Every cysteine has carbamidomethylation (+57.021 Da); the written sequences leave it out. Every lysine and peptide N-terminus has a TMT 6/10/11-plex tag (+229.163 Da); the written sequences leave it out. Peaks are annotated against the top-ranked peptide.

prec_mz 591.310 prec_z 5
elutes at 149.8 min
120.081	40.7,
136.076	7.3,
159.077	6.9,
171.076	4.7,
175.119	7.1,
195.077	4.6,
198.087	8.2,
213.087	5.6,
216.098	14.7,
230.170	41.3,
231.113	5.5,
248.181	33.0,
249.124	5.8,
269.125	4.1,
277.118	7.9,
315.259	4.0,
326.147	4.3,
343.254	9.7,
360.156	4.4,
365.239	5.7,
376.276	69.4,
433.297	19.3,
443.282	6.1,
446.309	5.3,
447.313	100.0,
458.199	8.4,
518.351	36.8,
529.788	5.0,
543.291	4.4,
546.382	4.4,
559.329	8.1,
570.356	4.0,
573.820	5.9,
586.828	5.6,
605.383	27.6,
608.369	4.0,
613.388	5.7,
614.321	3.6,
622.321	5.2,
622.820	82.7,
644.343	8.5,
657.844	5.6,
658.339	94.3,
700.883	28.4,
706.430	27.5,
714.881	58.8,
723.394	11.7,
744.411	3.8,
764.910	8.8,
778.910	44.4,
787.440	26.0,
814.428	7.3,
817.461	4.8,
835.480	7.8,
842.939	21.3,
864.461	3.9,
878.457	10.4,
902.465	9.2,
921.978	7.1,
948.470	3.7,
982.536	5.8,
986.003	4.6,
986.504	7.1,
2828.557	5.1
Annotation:
Imm-F	120.081
int AS	159.077
int SQ-H2O	198.087
int SQ	216.098
cleaved tag	230.170
int FE-CO	249.124
int FE	277.118
a1	315.259
b1	343.254
y1	376.276
y2	447.313
int DDRA	458.199
y3	518.351
b7^2+	529.788
b3	559.329
y4	605.383
b9^2+	622.820
b10^2+	658.339
y5	706.430
b11^2+	714.881
b12^2+	778.910
b5	787.440
b13^2+	814.428
y6-H2O	817.461
y6	835.480
b14^2+	842.939
b15^2+	878.457
b6	902.465
b16^2+	921.978
y7	982.536
b17^2+	986.003
b17^2+ M+1	986.504
Rank 1: LSELDDRADALQAGASQFETSAAK
Conf.: 99%
Not ruled out: -
Formula: C120[13C]8H208N32[15N]2O45
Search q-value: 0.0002
Measured neutral mass: 2951.514 Da
Order not shown by the fragments: S2-E3, L4-D5, A8-D9

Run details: Biological source: Homo sapiens. The sample: material: lung tissue; clinical group: never-smoker lung adenocarcinoma without EGFR or ALK alteration; extract: tryptic peptides, high-pH reversed-phase fraction, global proteome; fraction: 3. Protease used: trypsin. Instrument: Q Exactive, HCD.